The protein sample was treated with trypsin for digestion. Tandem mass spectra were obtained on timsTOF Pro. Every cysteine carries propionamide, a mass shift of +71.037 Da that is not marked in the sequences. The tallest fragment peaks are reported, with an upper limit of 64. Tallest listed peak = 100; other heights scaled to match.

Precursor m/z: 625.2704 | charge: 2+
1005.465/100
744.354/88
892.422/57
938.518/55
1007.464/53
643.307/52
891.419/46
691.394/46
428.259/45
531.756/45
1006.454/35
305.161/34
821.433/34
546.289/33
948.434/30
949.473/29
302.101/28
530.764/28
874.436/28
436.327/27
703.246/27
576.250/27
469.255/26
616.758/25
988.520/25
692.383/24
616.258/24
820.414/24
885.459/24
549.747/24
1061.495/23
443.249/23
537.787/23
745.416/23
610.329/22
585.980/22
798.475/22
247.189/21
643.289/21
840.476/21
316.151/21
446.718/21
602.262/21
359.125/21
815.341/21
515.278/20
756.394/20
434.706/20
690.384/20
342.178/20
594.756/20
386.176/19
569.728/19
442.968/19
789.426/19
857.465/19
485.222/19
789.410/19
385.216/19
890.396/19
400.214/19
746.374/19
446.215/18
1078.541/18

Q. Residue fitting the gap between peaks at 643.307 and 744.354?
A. Taking the difference yields 101.047, in agreement with threonine (T), residue mass 101.048.

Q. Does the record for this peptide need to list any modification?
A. No.

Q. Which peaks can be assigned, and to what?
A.
mz,ion
302.101,b3
305.161,y2-NH3
359.125,b4
446.215,y6++
446.718,y6++ 13C
469.255,y3
616.258,p-H2O++
616.758,p-NH3++
643.307,y4
744.354,y5
891.419,y6
948.434,y7
1005.465,y8

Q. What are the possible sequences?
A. DEGGFTCFFR
Estimated probability: 99%

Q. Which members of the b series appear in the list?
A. b3 and b4.